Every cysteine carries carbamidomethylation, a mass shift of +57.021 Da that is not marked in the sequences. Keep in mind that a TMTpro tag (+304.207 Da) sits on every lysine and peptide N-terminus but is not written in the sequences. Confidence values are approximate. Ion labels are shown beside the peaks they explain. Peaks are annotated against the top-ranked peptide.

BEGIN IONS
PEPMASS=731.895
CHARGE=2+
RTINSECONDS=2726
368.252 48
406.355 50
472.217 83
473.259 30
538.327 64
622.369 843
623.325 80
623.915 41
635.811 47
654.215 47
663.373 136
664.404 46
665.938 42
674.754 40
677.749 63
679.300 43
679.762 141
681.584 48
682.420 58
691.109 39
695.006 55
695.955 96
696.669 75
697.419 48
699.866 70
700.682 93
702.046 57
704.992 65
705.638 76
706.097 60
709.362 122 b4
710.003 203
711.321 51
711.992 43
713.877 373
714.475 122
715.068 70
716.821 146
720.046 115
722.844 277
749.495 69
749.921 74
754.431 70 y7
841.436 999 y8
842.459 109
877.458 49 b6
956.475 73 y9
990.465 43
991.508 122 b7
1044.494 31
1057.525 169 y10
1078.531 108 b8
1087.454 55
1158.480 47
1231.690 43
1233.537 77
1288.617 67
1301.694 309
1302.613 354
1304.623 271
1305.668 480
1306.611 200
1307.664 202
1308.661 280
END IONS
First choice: TTDSPANSPLR (confidence 99%)
Modifications: only the fixed ones
Elemental formula: C55[13C]7H104N16[15N]2O22
Intensity explained: 20%
Bond coverage: 7 of 10
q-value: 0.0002
Protein: Acetyltransferase (KY5_2410, A0A291Q7A0)
Taxon: Streptomyces formicae
Neutral mass: 1461.775 Da

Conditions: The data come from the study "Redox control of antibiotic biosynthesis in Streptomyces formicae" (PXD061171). The sample is from Streptomyces formicae. Sample conditions: material: whole-cell biomass; medium: SFM agar; time: 5 days growth. Peptides were produced with trypsin as the protease. Spectra were recorded on Orbitrap Eclipse using CID fragmentation.